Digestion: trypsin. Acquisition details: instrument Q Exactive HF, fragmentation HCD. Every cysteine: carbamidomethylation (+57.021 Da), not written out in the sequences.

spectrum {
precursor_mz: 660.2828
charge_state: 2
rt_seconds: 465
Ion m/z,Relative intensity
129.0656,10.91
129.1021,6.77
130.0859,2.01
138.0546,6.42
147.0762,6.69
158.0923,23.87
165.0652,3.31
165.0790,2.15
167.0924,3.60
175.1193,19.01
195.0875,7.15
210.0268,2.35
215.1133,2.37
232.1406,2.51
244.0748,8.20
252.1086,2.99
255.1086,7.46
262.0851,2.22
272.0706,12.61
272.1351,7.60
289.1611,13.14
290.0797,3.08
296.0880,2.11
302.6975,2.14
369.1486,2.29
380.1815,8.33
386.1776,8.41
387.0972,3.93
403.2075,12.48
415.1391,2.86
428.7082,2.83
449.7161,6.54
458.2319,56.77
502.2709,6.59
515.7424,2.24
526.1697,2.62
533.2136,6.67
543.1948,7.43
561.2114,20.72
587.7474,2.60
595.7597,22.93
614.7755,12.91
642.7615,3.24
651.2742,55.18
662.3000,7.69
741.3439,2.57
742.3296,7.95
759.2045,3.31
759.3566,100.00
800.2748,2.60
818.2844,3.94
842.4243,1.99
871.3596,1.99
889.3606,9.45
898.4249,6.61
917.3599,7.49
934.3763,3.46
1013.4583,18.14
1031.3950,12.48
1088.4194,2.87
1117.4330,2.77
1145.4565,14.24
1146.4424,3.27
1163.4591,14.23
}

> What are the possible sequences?
ECDRPCVNGGR [almost certain]

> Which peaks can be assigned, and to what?
| m/z | ion |
|---|---|
| 158.09 | y1-NH3 |
| 175.12 | y1 |
| 215.11 | y2-NH3 |
| 232.14 | y2 |
| 262.09 | a2 |
| 272.07 | b2-H2O |
| 272.14 | y3-NH3 |
| 289.16 | y3 |
| 290.08 | b2 |
| 380.18 | y7++ |
| 386.18 | y4-NH3 |
| 387.10 | b3-H2O |
| 403.21 | y4 |
| 449.72 | y8-NH3++ |
| 458.23 | y8++ |
| 502.27 | y5 |
| 515.74 | y9++ |
| 533.21 | a4 |
| 543.19 | b4-H2O |
| 561.21 | b4 |
| 595.76 | y10++ |
| 651.27 | precursor-H2O++ |
| 662.30 | y6 |
| 742.33 | y7-NH3 |
| 759.36 | y7 |
| 800.27 | b6-H2O |
| 818.28 | b6 |
| 889.36 | a7 |
| 898.42 | y8-NH3 |
| 917.36 | b7 |
| 1013.46 | y9-NH3 |
| 1031.40 | b8 |
| 1088.42 | b9 |
| 1145.46 | b10 |

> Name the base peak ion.
Ion y7 is the peak at m/z 759.3566: the last 7 residues (PCVNGGR), charge 1+.

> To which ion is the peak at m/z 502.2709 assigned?
m/z 502.2709 = y5; the last 5 residues (VNGGR), charge 1+.